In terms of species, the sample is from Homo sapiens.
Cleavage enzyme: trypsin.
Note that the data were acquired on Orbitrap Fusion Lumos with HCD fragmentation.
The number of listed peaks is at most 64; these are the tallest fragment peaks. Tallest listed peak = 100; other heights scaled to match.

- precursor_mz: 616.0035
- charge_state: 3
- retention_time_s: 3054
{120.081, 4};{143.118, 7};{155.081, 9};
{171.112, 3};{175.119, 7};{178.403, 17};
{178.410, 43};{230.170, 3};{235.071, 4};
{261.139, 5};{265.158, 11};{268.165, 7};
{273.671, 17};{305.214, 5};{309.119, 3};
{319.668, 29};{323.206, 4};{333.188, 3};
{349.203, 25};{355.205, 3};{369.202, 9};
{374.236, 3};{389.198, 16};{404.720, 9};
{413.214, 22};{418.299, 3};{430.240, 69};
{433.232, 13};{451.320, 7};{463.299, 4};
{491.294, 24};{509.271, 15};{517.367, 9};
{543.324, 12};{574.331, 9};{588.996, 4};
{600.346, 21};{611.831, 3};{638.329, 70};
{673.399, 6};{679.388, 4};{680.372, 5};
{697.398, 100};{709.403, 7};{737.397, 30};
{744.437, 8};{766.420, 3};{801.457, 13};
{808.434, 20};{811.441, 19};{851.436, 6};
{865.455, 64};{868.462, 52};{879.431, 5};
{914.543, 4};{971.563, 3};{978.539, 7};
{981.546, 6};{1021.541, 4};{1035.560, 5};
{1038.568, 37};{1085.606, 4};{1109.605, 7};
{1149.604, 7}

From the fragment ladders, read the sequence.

Precursor: m/z 616.0035; charge: 3+; neutral mass: 1844.989 Da.

Starting from water plus a proton (19.018), the y series reads from the C-terminus:
y1 175.119: +156.101 = R
y3 333.188: +158.069 = a gap consistent with A + S, or G + T
y4 430.240: +97.052 = P
y5 543.324: +113.084 = L/I
y6 600.346: +57.022 = G
y7 697.398: +97.052 = P
y8 811.441: +114.043 = N
y9 868.462: +57.021 = G
y10 981.546: +113.084 = L/I
y11 1038.568: +57.022 = G
y12 1109.605: +71.037 = A
What remains between the final y ion and the whole peptide (MH+)? 736.39 = an unresolved gap

Take a proton (1.007) as the start and read the b series from the N-terminus:
b1 491.294: +490.287 = W with the terminal +304.21
b2 638.329: +147.035 = M(+15.99)
b3 737.397: +99.068 = V
b4 808.434: +71.037 = A
b5 865.455: +57.021 = G
b6 978.539: +113.084 = L/I
b7 1035.560: +57.021 = G
b8 1149.604: +114.044 = N

Combined: (+304.21)-WM(+15.99)VAGLGNPGLP<gap 158.069>R. These steps give only the mass of each gap. Any L could be I.

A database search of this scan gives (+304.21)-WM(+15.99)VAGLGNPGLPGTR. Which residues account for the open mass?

GT accounts for the 158.069 gap (calc. 158.069).
The whole peptide comes to 1844.989 Da, against 1844.989 measured.

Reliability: very high, 99%
Marked peaks:
  143.118 VA-CO internal
  155.081 PG internal
  171.112 VA internal
  175.119 y1
  268.165 PGL internal
  305.214 cleaved tag
  333.188 y3
  349.203 y7++
  413.214 y4-NH3
  430.240 y4
  463.299 a1
  491.294 b1
  543.324 y5
  574.331 b2-CH4SO
  600.346 y6
  638.329 b2
  673.399 b3-CH4SO
  679.388 y7-H2O
  680.372 y7-NH3
  697.398 y7
  709.403 a3
  737.397 b3
  744.437 b4-CH4SO
  801.457 b5-CH4SO
  808.434 b4
  811.441 y8
  851.436 y9-NH3
  865.455 b5
  868.462 y9
  914.543 b6-CH4SO
  971.563 b7-CH4SO
  978.539 b6
  981.546 y10
  1021.541 y11-NH3
  1035.560 b7
  1038.568 y11
  1085.606 b8-CH4SO
  1109.605 y12
  1149.604 b8